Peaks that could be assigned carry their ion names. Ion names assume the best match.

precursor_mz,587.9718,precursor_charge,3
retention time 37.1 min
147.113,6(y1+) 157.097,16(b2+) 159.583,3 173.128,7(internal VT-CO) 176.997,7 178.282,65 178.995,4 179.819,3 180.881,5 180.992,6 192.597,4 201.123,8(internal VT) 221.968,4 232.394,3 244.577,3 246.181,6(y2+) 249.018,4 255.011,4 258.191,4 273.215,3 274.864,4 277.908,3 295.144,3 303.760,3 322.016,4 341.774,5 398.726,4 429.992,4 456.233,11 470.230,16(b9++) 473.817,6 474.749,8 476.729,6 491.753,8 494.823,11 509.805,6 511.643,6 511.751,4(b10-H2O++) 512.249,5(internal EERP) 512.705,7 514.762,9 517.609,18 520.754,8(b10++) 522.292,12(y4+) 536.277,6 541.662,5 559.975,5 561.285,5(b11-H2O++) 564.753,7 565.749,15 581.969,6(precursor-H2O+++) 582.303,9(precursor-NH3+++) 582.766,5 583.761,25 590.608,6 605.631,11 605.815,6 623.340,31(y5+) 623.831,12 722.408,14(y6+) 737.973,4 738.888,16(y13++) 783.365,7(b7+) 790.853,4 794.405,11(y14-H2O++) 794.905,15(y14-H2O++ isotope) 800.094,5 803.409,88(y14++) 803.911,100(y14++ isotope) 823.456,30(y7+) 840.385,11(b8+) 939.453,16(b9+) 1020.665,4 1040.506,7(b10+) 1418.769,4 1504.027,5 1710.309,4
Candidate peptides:
1) GVEERPDGVTVTFEVK 99%
Share of listed intensity explained: 54%; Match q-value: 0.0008; From protein: Dihydrolipoyl dehydrogenase (pdhD, P21880); Protein positions: 243-258; Taxon: Bacillus subtilis; Neutral mass: 1760.894 Da; Order not shown by the fragments: G1-V2, E4-D7, F13-E14

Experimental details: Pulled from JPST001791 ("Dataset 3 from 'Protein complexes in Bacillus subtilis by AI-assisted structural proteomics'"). The sample under study is from Bacillus subtilis subsp. subtilis str. 168. Conditions of this sample: strain: 168; material: cells, soluble proteome; treatment: in-cell crosslinking with DSSO; extract: crosslinked peptides enriched by cation exchange and size exclusion chromatography. Cleavage enzyme: trypsin. Acquired on Orbitrap Fusion Lumos.